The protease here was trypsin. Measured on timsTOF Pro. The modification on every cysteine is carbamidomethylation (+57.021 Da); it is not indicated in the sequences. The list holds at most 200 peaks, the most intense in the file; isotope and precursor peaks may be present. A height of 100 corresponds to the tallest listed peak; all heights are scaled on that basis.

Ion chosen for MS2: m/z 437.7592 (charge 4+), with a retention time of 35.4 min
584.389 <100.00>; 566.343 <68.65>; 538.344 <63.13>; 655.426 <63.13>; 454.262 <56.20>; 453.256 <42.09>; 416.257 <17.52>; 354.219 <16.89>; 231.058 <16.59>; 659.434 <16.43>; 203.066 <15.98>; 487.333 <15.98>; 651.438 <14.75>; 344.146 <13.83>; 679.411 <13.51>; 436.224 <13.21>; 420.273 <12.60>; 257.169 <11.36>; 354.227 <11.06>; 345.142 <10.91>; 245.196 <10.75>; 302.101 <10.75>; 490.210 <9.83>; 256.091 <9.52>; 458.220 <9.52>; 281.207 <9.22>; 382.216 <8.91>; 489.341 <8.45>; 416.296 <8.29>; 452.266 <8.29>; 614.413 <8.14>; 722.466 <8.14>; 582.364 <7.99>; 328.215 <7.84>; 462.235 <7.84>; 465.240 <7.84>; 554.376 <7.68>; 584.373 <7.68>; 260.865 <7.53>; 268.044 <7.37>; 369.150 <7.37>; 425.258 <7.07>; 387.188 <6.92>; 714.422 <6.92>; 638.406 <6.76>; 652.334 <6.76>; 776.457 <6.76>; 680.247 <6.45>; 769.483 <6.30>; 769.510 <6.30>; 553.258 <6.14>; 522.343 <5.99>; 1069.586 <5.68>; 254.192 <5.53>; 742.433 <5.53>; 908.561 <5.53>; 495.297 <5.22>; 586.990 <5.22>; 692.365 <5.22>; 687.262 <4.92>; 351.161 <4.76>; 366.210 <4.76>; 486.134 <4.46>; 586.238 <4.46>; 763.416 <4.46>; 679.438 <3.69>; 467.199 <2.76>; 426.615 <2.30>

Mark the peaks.
257.169 -> a3+; 328.215 -> y6++; 344.146 -> internal LDD; 382.216 -> b4+; 416.296 -> y3+; 420.273 -> y8++; 425.258 -> a5+; 453.256 -> b5+; 487.333 -> y4+; 538.344 -> a6+; 566.343 -> b6+; 584.389 -> y5+; 638.406 -> y6-NH3+; 655.426 -> y6+; 679.438 -> b7+; 1069.586 -> y10+

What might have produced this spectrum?
- AGRPALLDDAIAPALKR (confidence 99%)

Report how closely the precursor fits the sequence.
The error is -1.6 ppm relative to the theoretical m/z of 437.7599.

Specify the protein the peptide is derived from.
NrtR DNA-binding winged helix domain-containing protein (CCNA_01517, A0A0H3C851), residues 151 to 167.